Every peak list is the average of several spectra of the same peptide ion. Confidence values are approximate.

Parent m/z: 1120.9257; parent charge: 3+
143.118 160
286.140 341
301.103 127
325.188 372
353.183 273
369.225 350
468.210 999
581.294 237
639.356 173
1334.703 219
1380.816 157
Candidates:
1. Q[Gln->pyro-Glu]AGIDLLPVGDFAWYDHVLTTSLLLGNVPPR (confidence 0.60)
2. anything else (confidence 0.40)
Identified fragments: 369.225 is y3 +PPR, 639.356 is y6 +GNV, 1380.816 is y13, 353.183 is b4, 468.210 is b5 +D, 581.294 is b6 +L, 325.188 is a4, 286.140 is internal-GID

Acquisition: The specimen is from Escherichia coli. These are HCD spectra.